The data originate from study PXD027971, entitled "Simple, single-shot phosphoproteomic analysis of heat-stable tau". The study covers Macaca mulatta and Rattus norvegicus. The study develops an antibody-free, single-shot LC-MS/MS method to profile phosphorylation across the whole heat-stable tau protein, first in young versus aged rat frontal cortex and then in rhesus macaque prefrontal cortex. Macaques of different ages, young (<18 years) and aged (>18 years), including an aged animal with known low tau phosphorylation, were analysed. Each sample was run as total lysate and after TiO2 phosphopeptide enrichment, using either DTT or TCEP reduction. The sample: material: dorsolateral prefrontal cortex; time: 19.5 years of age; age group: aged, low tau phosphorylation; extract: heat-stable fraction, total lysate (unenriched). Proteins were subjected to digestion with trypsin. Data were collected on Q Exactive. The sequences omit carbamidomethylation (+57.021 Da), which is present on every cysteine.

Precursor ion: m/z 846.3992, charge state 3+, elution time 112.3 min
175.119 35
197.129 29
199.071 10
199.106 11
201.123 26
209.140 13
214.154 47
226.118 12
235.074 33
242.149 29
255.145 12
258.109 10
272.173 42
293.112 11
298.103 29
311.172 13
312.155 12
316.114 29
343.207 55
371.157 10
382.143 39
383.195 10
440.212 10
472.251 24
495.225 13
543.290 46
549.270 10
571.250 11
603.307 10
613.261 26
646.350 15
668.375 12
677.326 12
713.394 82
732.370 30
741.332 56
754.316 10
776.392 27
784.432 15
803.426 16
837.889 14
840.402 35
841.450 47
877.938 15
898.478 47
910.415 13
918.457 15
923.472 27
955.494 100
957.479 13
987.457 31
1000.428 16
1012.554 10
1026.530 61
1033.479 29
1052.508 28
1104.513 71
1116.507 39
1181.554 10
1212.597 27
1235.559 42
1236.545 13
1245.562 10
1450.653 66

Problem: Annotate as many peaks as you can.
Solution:
955.494 → y11+
713.394 → y7+
1026.530 → y12+
343.207 → y3+
841.450 → y9+
214.154 → LQ-CO internal
898.478 → y10+
543.290 → y5+
272.173 → y2+
382.143 → b3+
840.402 → p-H2O+++
175.119 → y1+
235.074 → b2+
242.149 → LQ internal
1212.597 → y14+
472.251 → y4+
784.432 → y8+
495.225 → b4+
226.118 → AGP internal
255.145 → y2-NH3+
371.157 → PSGE internal
754.316 → b6+
258.109 → GEA internal

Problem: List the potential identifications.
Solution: SM[Oxidation]FLQMGTTAGPSGEAGGGAGLAEAPR
P(correct): 99%
Alternatives: none close

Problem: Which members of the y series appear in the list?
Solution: y1, y2, y3, y4, y5, y7, y8, y9, y10, y11, y12 and y14.